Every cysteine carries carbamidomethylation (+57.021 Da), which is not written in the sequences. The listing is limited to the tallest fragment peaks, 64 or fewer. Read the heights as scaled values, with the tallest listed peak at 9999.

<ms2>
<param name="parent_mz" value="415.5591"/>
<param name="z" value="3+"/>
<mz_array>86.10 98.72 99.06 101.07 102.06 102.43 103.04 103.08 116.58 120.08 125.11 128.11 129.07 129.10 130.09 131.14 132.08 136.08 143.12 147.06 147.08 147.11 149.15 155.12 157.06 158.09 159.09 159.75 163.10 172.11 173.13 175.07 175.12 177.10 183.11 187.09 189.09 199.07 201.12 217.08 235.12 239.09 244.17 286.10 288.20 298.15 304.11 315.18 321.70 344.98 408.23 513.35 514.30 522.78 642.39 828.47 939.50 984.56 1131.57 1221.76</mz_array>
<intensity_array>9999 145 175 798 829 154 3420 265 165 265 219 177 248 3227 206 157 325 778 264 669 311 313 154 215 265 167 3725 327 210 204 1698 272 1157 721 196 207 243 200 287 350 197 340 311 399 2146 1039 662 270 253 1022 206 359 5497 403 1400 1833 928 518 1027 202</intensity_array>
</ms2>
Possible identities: {"TDISWLREPK": "90%", "TDSIWLREPK": "10%"}
The peaks leave doubt about the order of one residue pair.
PTMs: none; Formula: C56H89N15O17; Theoretical neutral mass: 1243.6561 Da; Error: -0.5 ppm; Backbone bonds with an ion: 5 of 9; Protein match: Synaptonemal complex protein 2 (SYCP2, Q9BX26); Taxon: Homo sapiens; Measured neutral mass: 1243.655 Da; Stretches of unproven order: T1-D2, I3-S4, L6-E8
Ions assigned, taking the likeliest candidate: 86.10 [imm L/I]; 159.09 [imm W]; 129.10 [y1-H2O]; 828.47 [y6]; 642.39 [y5]; 102.06 [imm E]; 217.08 [b2]; 147.11 [y1]; 244.17 [y2]; 321.70 [y5²⁺]; 189.09 [a2]; 130.09 [y1-NH3]; 199.07 [b2-H2O]

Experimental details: Organism: Homo sapiens. Experimental condition: material: cerebrospinal fluid. Digest: trypsin. Instrument used: Q Exactive. Fragment peaks have been charge-reduced to 1+ wherever their charge could be determined.